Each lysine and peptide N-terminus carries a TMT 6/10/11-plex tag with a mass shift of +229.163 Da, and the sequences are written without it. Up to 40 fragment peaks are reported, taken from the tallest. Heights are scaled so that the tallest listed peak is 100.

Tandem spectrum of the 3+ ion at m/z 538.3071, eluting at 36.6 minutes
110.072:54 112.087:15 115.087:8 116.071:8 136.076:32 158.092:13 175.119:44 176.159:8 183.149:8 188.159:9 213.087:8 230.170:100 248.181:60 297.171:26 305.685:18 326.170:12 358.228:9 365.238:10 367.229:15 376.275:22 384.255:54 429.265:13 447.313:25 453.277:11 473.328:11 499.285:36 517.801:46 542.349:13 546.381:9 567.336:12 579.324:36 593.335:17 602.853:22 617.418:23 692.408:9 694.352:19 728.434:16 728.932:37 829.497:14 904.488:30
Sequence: SHRVPLDVAYAR
Certainty: 0.98
Chemical formula: C69[13C]4H118N21[15N]O19
Mass error: -3.3 ppm
Bond coverage: 7 of 11
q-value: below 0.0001
Protein match: Plectin (PLEC, A0A9L0RSR0)
Protein's organism: Equus caballus
Precursor neutral mass: 1611.899 Da
Residues whose order the peaks leave open: S1-R3, P5-L6, Y10-A11
Marked peaks: 175.119 -> y1 | 579.324 -> y5 | 694.352 -> y6 | 904.488 -> y8 | 305.685 -> b3++ | 517.801 -> b7++ | 567.336 -> b8++ | 602.853 -> b9++ | 158.092 -> y1-NH3 | 593.335 -> b3-NH3 | 297.171 -> b3-NH3++ | 692.408 -> b4-NH3 | 326.170 -> internal PLD | 110.072 -> imm. H | 112.087 -> imm. R-NH3 | 136.076 -> imm. Y | 230.170 -> tag ion

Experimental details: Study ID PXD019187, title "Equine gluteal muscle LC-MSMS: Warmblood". Taxon: Equus caballus. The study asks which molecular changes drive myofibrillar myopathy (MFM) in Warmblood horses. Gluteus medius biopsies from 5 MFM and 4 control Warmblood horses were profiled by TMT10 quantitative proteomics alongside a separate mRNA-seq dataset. The sample: strain: Warmblood; material: gluteus medius muscle; mixed groups: myofibrillar myopathy and control horses in one TMT10 set; extract: RIPA buffer protein extract, tryptic peptides. The proteins underwent trypsin digestion. These spectra were measured on Q Exactive HF.